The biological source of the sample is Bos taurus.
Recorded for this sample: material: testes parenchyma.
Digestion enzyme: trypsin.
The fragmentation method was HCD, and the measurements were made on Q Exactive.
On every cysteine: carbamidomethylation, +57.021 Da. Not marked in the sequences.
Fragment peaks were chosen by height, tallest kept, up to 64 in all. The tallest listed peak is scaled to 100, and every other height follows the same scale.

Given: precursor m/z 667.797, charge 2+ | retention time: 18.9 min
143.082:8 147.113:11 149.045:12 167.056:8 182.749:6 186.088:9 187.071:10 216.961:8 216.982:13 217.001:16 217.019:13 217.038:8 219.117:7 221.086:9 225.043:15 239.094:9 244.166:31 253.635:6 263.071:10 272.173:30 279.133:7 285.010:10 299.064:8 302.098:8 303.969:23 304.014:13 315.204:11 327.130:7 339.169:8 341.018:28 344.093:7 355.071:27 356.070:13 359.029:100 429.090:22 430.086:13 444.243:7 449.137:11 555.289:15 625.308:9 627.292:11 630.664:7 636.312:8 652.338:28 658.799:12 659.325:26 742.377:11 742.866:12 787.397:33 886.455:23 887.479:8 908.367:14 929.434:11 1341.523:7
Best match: N[Deamidated]ADM[Oxidation]VQSQEAPK
Est. probability: 98%
Intensity explained: 23%; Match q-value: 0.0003; Protein: Ribosome binding protein 1 (RRBP1, F1MDC1); Position in protein: 761-772; Protein's organism: Bos taurus; Precursor neutral mass: 1333.579 Da
Marked peaks:
- y1, 147.113
- y2, 244.166
- y3, 315.204
- y4, 444.243
- y6, 659.325
- y7, 787.397
- y8, 886.455
- b2, 187.071
- b3, 302.098
- b4, 449.137
- precursor-H2O++, 658.799